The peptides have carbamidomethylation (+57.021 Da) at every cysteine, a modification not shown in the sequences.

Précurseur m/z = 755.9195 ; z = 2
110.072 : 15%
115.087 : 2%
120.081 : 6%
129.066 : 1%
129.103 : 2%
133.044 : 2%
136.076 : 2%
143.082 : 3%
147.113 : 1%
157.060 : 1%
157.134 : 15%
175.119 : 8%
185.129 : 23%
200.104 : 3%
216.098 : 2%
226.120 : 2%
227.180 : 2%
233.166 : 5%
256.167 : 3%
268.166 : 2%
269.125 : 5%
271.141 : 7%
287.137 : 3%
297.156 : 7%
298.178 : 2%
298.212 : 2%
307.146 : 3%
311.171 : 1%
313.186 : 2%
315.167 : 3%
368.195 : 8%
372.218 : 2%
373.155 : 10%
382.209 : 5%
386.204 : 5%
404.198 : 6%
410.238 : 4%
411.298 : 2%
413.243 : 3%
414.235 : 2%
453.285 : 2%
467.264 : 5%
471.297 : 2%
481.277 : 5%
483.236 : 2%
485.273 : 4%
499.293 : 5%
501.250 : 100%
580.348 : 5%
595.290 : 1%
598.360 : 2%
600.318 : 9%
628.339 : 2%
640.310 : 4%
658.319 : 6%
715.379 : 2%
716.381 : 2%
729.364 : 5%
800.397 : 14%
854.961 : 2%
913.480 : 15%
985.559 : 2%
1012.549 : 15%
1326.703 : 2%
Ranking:
1. IAAGSVVLAEVPPCK (near certain, 99%)
Elemental formula: C67H115N17O20S
Calculated monoisotopic mass: 1509.8225 Da
Share of listed intensity explained: 67%
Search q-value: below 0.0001
Protein: Serine acetyltransferase (Pden_2885, A1B625)
Location: 233-247
Precursor neutral mass: 1509.824 Da
Residues the ladder does not order: I1-A2, S5-V6
Annotated peaks: {"internal AA-CO": 115.087, "internal AG": 129.066, "y1-H2O": 129.103, "immonium C(cam)": 133.044, "internal AA": 143.082, "y1": 147.113, "a2": 157.134, "b2": 185.129, "internal AAG": 200.104, "internal AGS": 216.098, "b3": 256.167, "internal AAGS": 287.137, "y2": 307.146, "b4": 313.186, "internal AGSV": 315.167, "b5-H2O": 382.209, "y3": 404.198, "internal VLAE": 413.243, "a6": 471.297, "b6-H2O": 481.277, "y4-H2O": 483.236, "b6": 499.293, "y4": 501.250, "b7-H2O": 580.348, "b7": 598.360, "y5": 600.318, "y12²⁺": 628.339, "y6": 729.364, "y7": 800.397, "y8": 913.480, "y9": 1012.549, "y13": 1326.703}

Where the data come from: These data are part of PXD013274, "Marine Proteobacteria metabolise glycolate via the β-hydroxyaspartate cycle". Sample source (organism): Paracoccus denitrificans PD1222. Sample details: strain: PD1222; material: cells; time: mid-exponential phase; extract: SDS lysate, tryptic peptides (SP3). Digestion protease: trypsin. Analysis was carried out on Q Exactive.